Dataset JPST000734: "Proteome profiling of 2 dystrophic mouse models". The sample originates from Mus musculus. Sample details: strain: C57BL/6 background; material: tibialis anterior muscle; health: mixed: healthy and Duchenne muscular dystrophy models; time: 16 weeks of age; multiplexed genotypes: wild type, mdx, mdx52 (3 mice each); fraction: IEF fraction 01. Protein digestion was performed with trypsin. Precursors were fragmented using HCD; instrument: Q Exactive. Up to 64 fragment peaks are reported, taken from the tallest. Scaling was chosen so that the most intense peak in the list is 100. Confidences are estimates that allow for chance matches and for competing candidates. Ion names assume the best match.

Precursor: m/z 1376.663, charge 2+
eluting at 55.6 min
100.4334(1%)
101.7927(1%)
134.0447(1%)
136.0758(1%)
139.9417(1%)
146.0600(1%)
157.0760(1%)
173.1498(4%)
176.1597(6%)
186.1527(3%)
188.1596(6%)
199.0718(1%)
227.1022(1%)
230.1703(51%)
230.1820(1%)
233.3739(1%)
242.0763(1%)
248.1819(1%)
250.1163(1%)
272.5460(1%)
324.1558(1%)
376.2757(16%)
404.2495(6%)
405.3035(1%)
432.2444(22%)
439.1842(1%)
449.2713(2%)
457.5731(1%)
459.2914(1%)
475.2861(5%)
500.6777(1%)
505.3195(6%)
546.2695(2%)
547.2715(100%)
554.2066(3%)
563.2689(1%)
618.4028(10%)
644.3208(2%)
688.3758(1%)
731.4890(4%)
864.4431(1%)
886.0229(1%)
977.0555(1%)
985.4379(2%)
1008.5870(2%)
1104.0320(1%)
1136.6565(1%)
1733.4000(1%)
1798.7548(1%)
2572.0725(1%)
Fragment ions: 376.2757 = y1 +K[TMT6plex], 505.3195 = y2 +E, 618.4028 = y3 +L, 731.4890 = y4 +I, 1008.5870 = y6 +NY, 1136.6565 = y7 +Q, 432.2444 = b1 +[TMT6plex]-W[Oxidation], 547.2715 = b2 +D, 644.3208 = b3 +P, 985.4379 = b6 +PED, 404.2495 = a1, 227.1022 = internal PE, 324.1558 = internal PPE, 439.1842 = internal DPPE, 554.2066 = internal PPEDD, 136.0758 = Imm-Y, 230.1703 = cleaved tag
Rank 1: [TMT6plex]-W[Oxidation]DPPEDDGGC[Carbamidomethyl]EIQNYILEK[TMT6plex]
Est. probability: 0.90
Modifications: a TMT 6/10/11-plex tag on the N-terminus, oxidation on W1, carbamidomethylation on C10 and a TMT 6/10/11-plex tag on K19; Molecular formula: C115[13C]8H184N26[15N]2O41S; Explained intensity: 80%; Backbone bonds with an ion: 10 of 18; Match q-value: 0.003; Taxon: Mus musculus; Stretches of unproven order: P4-D6, D7-I12, N14-Y15